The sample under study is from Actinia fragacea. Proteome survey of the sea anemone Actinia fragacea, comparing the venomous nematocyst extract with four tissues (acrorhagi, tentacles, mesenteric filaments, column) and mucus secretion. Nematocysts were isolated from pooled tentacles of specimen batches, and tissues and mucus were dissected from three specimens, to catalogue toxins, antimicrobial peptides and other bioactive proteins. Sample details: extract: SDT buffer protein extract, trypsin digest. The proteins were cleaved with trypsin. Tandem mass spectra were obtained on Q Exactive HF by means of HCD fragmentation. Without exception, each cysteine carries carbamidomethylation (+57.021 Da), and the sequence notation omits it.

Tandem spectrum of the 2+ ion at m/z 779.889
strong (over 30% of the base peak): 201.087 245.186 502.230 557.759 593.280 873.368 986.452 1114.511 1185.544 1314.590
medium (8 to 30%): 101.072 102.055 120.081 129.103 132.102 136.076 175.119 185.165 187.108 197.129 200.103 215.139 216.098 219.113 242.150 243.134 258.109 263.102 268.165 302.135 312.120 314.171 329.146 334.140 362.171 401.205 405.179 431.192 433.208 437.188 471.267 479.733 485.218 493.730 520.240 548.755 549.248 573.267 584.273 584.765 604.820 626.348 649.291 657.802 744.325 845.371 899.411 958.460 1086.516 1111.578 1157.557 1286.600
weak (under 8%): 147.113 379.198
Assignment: SQERENELQAELL
Confidence: almost certain
Modified residues: none
Formula: C64H107N19O26
Theoretical neutral mass: 1557.7635 Da
Explained intensity: 71%
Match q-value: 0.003
From protein: Major antigen-like (LOC116302485, A0A6P8ILG1)
Location: 2551-2563
Precursor neutral mass: 1557.763 Da
Peaks accounted for: 132.102 [y1], 245.186 [y2], 216.098 [b2], 744.325 [b6], 873.368 [b7], 437.188 [b7 2+], 986.452 [b8], 493.730 [b8 2+], 1114.511 [b9], 557.759 [b9 2+], 1185.544 [b10], 593.280 [b10 2+], 1314.590 [b11], 657.802 [b11 2+], 485.218 [b8-NH3 2+], 548.755 [b9-H2O 2+], 549.248 [b9-NH3 2+], 584.273 [b10-H2O 2+], 584.765 [b10-NH3 2+], 649.291 [b11-NH3 2+], 845.371 [a7], 958.460 [a8], 1086.516 [a9], 1157.557 [a10], 1286.600 [a11], 200.103 [int. QA], 201.087 [int. AE], 215.139 [int. EL-CO], 242.150 [int. LQ], 243.134 [int. EL], 258.109 [int. QE], 314.171 [int. AEL], 329.146 [int. QAE], 101.072 [immonium Q], 102.055 [immonium E]